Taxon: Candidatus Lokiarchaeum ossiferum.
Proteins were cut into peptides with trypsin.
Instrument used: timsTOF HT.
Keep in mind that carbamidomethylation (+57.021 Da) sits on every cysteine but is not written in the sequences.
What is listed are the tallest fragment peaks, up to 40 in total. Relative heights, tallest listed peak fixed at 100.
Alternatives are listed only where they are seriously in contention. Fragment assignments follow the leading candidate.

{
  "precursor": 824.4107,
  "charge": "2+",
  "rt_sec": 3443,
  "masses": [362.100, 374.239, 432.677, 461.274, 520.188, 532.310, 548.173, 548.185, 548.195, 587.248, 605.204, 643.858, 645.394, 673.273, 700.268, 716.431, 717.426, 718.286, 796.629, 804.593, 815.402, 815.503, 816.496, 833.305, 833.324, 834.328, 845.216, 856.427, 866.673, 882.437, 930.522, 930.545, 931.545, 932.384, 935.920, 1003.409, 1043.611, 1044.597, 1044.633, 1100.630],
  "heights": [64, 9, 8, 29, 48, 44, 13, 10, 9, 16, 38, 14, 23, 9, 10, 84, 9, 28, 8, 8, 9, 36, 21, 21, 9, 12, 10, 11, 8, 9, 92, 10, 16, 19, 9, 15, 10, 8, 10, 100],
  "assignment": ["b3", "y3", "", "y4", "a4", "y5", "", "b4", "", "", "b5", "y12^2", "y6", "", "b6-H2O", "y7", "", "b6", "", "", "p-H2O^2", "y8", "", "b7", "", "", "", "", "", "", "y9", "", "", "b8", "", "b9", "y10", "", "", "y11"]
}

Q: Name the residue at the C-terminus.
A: K, that is, lysine.

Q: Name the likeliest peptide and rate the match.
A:
1. MDDWGIDVALASVQK	very strong

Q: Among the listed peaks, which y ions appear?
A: y3, y4, y5, y6, y7, y8, y9, y10, y11 and y12.